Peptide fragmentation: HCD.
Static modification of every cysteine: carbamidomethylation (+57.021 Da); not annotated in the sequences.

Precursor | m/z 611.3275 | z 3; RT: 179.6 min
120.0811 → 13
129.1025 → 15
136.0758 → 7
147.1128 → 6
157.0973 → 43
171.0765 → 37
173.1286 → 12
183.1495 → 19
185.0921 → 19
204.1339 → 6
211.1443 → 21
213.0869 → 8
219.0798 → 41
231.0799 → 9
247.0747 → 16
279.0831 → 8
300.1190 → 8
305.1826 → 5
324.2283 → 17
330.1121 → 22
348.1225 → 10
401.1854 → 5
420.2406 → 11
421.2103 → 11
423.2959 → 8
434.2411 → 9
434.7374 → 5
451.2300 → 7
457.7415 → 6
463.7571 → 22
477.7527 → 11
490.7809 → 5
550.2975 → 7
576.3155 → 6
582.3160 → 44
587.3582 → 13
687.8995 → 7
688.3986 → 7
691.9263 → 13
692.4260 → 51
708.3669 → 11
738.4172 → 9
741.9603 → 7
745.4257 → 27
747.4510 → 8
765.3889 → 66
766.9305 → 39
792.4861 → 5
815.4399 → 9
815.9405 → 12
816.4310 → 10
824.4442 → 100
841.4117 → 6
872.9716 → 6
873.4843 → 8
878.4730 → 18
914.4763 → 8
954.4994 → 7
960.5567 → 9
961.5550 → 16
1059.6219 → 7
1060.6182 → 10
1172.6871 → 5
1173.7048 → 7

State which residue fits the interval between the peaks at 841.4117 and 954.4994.
The difference is 113.0877, which corresponds to leucine or isoleucine (L/I), residue mass 113.0841.

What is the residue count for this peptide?
17 residues.

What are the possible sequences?
SPN[+0.9840]GTIRNILGGTVFRE
Reliability: confident, 99%

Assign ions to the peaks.
120.08 [Imm-F], 157.10 [a(2)], 185.09 [b(2)], 213.09 [internal-PN[+0.9840]], 300.12 [b(3)], 421.21 [b(8)++], 451.23 [y(3)], 477.75 [b(9)++], 550.30 [y(4)], 582.32 [b(12)-H2O++], 687.90 [y(12)++], 688.40 [y(12)++ 13C], 708.37 [y(6)], 738.42 [y(13)++], 765.39 [y(7)], 766.93 [y(14)++], 815.44 [y(15)-H2O++], 815.94 [y(15)-H2O++ 13C], 824.44 [y(15)++], 841.41 [b(8)], 872.97 [y(16)++], 878.47 [y(8)], 954.50 [b(9)]

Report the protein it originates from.
Isocitrate dehydrogenase [NADP], mitochondrial (IDH2, P48735), residues 134 to 150; the same sequence is also encoded elsewhere (other genes: 1).

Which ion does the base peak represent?
The ion observed at m/z 824.4442 is y(15)++. It represents the last 15 residues (NGTIRNILGGTVFRE), charge 2+.